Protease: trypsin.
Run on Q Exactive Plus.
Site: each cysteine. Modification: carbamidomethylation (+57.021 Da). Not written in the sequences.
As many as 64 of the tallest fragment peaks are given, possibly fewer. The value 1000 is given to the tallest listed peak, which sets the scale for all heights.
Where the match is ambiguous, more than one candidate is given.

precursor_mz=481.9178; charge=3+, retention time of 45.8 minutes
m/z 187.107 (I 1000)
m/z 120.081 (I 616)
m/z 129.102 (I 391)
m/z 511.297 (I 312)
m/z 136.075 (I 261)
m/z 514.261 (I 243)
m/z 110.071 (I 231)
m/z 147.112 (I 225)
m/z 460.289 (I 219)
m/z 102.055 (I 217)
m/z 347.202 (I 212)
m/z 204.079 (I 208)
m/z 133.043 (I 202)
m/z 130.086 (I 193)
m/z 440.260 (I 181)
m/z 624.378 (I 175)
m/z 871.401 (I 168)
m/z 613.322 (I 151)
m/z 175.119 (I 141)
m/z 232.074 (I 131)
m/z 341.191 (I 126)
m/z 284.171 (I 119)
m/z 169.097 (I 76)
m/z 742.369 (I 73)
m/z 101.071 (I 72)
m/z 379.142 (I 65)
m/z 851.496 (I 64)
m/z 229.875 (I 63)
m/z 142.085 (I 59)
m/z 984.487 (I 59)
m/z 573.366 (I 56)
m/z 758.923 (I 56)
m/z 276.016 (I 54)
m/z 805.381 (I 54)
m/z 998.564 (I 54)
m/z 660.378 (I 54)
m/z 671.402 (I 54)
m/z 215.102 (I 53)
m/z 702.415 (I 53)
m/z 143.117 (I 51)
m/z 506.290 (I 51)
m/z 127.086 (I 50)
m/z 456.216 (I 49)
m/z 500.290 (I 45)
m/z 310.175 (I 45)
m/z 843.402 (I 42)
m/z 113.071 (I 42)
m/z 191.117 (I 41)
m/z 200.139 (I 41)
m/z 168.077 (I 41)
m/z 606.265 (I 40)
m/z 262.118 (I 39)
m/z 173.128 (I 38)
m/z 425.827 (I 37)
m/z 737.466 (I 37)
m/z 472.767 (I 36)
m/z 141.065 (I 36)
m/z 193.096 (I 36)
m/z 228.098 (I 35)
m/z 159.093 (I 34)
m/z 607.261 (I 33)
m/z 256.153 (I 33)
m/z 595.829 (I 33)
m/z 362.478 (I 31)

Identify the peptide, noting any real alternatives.
1. DVCAFNLLAVGHK [0.99]

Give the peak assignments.
110.071 -> imm. H; 120.081 -> imm. F; 129.102 -> y1-H2O; 130.086 -> y1-NH3; 133.043 -> imm. C(cam); 147.112 -> y1; 187.107 -> a2; 204.079 -> int CA-CO; 215.102 -> b2; 232.074 -> int CA; 256.153 -> y5++; 262.118 -> int FN; 284.171 -> y2; 341.191 -> y3; 379.142 -> int CAF; 440.260 -> y4; 511.297 -> y5; 624.378 -> y6; 737.466 -> y7; 851.496 -> y8; 998.564 -> y9

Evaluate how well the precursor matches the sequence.
Theoretical m/z 481.9186; mass error -1.7 ppm.

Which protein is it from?
Transmembrane protein (TGGT1_293440, A0A125YRE0), residues 421 to 433.

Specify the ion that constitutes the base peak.
The annotation at m/z 187.107 is a2, which stands for the first 2 residues (DV), charge 1+, minus CO.

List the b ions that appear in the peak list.
b2.